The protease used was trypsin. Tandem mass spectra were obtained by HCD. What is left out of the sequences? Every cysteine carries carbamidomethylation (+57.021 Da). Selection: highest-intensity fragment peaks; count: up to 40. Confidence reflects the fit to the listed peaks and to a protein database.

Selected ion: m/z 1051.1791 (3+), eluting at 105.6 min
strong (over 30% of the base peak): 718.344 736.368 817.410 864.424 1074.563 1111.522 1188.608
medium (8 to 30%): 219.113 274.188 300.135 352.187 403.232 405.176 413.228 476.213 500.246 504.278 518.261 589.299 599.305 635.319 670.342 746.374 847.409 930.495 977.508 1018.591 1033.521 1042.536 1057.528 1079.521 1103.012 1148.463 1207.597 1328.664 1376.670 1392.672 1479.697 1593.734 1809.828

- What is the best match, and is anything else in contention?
  AFADALEVIPMALSENSGM(ox)NPIQTMTEVR
Confidence in the match: confident, 98%
Other possibilities: -

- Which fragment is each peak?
  219.113 b(2); 274.188 y(2); 403.232 y(3); 405.176 b(4); 476.213 b(5); 504.278 y(4); 589.299 b(6); 635.319 y(5); 718.344 b(7); 736.368 y(6); 817.410 b(8); 864.424 y(7); 930.495 b(9); 977.508 y(8); 1057.528 y(9)-NH3; 1074.563 y(9); 1079.521 y(20)-CH4SO^2+; 1103.012 y(20)-NH3^2+; 1111.522 y(20)^2+; 1188.608 y(10); 1328.664 y(12)-CH4SO; 1392.672 y(12); 1479.697 y(13); 1593.734 y(14); 1809.828 y(16)

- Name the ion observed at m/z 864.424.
  The m/z 864.424 peak is y(7), meaning the last 7 residues (QTMTEVR), charge 1+.

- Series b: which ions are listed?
  b2, b4, b5, b6, b7, b8 and b9.

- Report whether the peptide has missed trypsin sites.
  Count: 0.

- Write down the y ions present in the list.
  y2, y3, y4, y5, y6, y7, y8, y9, y10, y12, y13, y14, y16 and y20.